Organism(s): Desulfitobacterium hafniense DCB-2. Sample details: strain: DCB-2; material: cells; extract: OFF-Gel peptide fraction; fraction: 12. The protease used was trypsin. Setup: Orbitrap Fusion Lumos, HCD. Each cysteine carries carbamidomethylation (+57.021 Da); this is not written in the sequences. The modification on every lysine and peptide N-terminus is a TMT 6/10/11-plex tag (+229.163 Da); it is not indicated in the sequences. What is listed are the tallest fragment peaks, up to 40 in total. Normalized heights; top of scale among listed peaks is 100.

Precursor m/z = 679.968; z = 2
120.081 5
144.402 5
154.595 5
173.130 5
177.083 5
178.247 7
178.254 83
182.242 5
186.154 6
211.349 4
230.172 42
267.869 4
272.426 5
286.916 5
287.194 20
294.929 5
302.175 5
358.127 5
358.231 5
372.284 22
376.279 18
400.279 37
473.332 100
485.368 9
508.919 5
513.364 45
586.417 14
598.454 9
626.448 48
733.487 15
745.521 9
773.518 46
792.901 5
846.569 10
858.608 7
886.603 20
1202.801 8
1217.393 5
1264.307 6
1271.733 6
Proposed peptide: GILIFLPK [secure, 99%]
Share of listed intensity explained: 71%
Bonds covered: 7 of 7
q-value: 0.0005
Measured neutral mass: 1357.921 Da
What each peak is:
- 376.28: y_1+
- 473.33: y_2+
- 586.42: y_3+
- 733.49: y_4+
- 846.57: y_5+
- 287.19: b_1+
- 400.28: b_2+
- 513.36: b_3+
- 626.45: b_4+
- 773.52: b_5+
- 886.60: b_6+
- 372.28: a_2+
- 485.37: a_3+
- 598.45: a_4+
- 745.52: a_5+
- 858.61: a_6+
- 120.08: immonium F
- 230.17: intact tag